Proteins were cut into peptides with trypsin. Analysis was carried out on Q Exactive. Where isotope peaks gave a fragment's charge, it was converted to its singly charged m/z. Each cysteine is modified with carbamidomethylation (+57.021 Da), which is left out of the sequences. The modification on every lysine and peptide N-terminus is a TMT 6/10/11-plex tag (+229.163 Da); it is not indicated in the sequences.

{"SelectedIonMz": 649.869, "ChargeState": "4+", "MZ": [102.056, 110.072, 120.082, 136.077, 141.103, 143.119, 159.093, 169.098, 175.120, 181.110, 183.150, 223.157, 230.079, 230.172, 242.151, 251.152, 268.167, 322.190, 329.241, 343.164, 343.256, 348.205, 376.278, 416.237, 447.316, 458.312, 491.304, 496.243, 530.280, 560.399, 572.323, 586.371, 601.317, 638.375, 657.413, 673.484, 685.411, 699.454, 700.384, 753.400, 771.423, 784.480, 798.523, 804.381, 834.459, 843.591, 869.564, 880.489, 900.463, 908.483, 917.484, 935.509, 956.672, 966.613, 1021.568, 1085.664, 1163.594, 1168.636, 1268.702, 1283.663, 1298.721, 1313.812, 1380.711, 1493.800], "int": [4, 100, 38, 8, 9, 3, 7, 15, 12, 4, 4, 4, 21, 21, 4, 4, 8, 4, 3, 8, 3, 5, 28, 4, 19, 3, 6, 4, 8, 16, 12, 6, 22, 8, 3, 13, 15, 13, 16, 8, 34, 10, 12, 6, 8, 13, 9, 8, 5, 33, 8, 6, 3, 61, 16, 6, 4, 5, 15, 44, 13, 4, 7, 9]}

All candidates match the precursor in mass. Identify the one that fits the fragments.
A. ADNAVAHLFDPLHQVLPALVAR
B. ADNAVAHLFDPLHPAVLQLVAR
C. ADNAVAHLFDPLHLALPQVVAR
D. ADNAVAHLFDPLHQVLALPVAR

Option B. How many b and y ions match? 16 for A, 20 for B, 15 for C and 15 for D.

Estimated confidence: 99%
Marked peaks: 110.072: immonium H; 120.082: immonium F; 141.103: int(PA-CO); 169.098: int(PA); 175.120: y1; 223.157: int(HL-CO); 230.079: int(DN); 230.172: whole tag; 242.151: int(LQ); 251.152: int(HL); 268.167: int(PAV); 322.190: int(AHL); 348.205: int(PLH); 416.237: b2; 458.312: y4; 530.280: b3; 586.371: y5; 601.317: b4; 657.413: y12++; 699.454: y6; 700.384: b5; 771.423: b6; 798.523: y7; 869.564: y8; 880.489: a7; 908.483: b7; 966.613: y9; 1021.568: b8; 1168.636: b9; 1283.663: b10; 1313.812: y12; 1380.711: b11; 1493.800: b12